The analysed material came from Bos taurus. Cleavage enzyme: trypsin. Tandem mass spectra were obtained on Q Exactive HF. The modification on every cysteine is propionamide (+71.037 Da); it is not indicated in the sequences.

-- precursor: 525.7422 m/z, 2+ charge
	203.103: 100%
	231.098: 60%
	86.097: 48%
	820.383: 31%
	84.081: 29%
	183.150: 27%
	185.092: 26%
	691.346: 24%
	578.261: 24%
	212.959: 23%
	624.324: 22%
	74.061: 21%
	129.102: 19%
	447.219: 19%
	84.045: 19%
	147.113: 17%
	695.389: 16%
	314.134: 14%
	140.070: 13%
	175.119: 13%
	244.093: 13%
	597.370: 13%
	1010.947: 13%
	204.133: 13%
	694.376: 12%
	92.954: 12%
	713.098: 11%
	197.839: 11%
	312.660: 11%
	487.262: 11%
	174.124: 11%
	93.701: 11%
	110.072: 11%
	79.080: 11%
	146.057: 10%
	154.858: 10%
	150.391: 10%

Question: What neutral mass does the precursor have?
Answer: It is 1049.470 Da, since (m/z − 1.00728) × 2 gives that value.

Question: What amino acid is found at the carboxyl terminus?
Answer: K, that is, lysine.

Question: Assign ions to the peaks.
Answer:
  74.061 a1
  84.045 E-H2O immonium
  84.081 K-NH3 immonium
  86.097 L/I immonium
  129.102 y1-H2O
  147.113 y1
  203.103 a2
  204.133 y2
  231.098 b2
  244.093 internal NE
  447.219 y4
  578.261 y5
  691.346 y6
  820.383 y7

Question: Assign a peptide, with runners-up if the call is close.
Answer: TEEIMNEGK (0.99)

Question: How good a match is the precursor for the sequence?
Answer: The deviation from the calculated m/z of 525.7422 is -0.1 ppm.

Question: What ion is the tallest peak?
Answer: The peak at m/z 203.103 is the ion a2, which here means the first 2 residues (TE), charge 1+, minus CO.